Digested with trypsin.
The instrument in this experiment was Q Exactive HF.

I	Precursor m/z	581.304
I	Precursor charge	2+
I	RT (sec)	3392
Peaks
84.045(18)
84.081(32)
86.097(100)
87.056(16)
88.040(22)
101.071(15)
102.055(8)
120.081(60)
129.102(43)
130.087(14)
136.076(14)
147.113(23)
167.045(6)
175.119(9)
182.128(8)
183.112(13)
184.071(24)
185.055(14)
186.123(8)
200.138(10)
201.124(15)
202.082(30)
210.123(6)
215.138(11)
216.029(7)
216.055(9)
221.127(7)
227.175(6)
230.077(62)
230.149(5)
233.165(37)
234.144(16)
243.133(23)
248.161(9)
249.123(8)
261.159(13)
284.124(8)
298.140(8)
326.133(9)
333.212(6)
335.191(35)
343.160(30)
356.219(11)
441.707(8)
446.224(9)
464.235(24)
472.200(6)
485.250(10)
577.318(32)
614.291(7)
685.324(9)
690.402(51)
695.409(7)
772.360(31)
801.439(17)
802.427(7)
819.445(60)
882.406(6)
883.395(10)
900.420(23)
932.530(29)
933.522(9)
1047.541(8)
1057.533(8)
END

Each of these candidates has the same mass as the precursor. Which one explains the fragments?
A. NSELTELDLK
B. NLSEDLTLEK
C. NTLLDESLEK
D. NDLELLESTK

Best fit: D
Matching b and y ions: 3 for A, 2 for B, 2 for C and 11 for D.

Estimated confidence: 0.99
Marked peaks: 84.045 [immonium E-H2O]; 84.081 [immonium K-NH3]; 86.097 [immonium L/I]; 87.056 [a1]; 88.040 [immonium D]; 102.055 [immonium E]; 129.102 [y1-H2O]; 130.087 [y1-NH3]; 147.113 [y1]; 202.082 [a2]; 215.138 [int(LE-CO)]; 227.175 [int(LL)]; 230.077 [b2]; 230.149 [y2-H2O]; 243.133 [int(LE)]; 248.161 [y2]; 326.133 [b3-NH3]; 335.191 [y3]; 343.160 [b3]; 356.219 [int(LEL)]; 446.224 [y4-H2O]; 464.235 [y4]; 472.200 [b4]; 577.318 [y5]; 690.402 [y6]; 801.439 [y7-H2O]; 819.445 [y7]; 932.530 [y8]
Likely co-fragmented peptide: FLQSAEFYR (2+, m/z 580.79): 175.119 [y1]; 261.159 [b2]; 485.250 [y3]; 614.291 [y4]; 685.324 [y5]; 772.360 [y6]; 900.420 [y7]